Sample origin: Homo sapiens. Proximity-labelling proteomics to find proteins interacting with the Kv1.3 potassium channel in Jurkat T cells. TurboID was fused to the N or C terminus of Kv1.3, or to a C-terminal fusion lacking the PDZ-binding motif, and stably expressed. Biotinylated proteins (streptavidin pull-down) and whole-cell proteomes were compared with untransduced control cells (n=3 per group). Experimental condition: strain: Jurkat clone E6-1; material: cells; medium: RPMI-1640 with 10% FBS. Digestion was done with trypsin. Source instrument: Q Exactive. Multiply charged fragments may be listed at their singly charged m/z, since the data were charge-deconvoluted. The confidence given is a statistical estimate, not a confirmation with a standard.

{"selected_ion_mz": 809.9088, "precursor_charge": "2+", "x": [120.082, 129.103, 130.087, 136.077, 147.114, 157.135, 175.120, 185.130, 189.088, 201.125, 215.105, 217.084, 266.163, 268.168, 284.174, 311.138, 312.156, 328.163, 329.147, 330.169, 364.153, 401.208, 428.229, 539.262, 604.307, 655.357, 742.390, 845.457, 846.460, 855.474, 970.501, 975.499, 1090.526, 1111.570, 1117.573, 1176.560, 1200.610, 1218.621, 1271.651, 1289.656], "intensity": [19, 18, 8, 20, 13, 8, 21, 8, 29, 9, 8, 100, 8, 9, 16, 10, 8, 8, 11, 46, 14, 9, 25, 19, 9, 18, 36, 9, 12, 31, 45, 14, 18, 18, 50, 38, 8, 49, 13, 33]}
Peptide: SELATFDLSVQGSHK (prob. 0.99)
Modifications: none
Elemental formula: C70H111N19O25
Theoretical neutral mass: 1617.7999 Da
Precursor mass error: +2.0 ppm
Share of listed intensity explained: 76%
Backbone bonds with an ion: 11 of 14
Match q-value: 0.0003
Protein match: Synergin gamma (SYNRG, Q9UMZ2)
Location: 1057-1071
Taxon: Homo sapiens
Measured neutral mass: 1617.803 Da
Fragment assignments: [(120.08, "immonium F"), (129.10, "y1-H2O"), (130.09, "y1-NH3"), (147.11, "y1"), (157.14, "internal LA-CO"), (185.13, "internal LA"), (189.09, "a2"), (201.13, "internal LS"), (217.08, "b2"), (266.16, "y2-H2O"), (284.17, "y2"), (312.16, "b3-H2O"), (330.17, "b3"), (364.15, "internal TFD"), (401.21, "b4"), (428.23, "y4"), (539.26, "y5-NH3"), (655.36, "y6"), (742.39, "y7"), (855.47, "y8"), (970.50, "y9"), (1117.57, "y10"), (1200.61, "y11-H2O"), (1218.62, "y11"), (1271.65, "y12-H2O"), (1289.66, "y12")]